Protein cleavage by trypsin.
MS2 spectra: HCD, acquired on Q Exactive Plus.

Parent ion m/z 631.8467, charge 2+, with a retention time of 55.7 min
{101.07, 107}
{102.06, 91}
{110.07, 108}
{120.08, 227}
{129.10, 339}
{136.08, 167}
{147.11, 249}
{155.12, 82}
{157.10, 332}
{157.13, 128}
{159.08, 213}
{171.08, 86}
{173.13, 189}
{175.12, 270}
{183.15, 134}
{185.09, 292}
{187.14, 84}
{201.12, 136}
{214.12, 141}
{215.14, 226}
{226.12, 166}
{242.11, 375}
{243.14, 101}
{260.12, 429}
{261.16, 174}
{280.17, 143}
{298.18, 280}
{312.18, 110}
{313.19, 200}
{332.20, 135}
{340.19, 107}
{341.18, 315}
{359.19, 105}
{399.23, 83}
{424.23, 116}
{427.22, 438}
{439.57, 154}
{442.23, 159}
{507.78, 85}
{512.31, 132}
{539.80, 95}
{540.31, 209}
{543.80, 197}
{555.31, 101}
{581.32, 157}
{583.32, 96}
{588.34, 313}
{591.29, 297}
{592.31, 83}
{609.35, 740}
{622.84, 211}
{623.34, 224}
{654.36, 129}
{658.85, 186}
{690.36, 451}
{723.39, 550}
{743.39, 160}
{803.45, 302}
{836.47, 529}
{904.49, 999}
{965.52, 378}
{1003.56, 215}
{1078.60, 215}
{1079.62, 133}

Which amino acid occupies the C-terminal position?
Residue: arginine (R).

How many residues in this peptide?
Residues: 11.

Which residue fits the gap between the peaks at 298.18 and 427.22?
It works out to 129.04, which fits glutamate (E) (residue mass 129.04).

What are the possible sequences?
{"SPLELNPSIHR": 0.99}

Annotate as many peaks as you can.
102.06 is imm(E) | 110.07 is imm(H) | 157.10 is a2 | 175.12 is y1 | 185.09 is b2 | 280.17 is b3-H2O | 298.18 is b3 | 312.18 is y2 | 340.19 is PLE internal | 399.23 is a4 | 427.22 is b4 | 512.31 is a5 | 539.80 is y9++ | 540.31 is b5 | 588.34 is y10++ | 609.35 is y5 | 622.84 is p-H2O++ | 623.34 is p-H2O++ 13C | 723.39 is y6 | 836.47 is y7 | 965.52 is y8 | 1078.60 is y9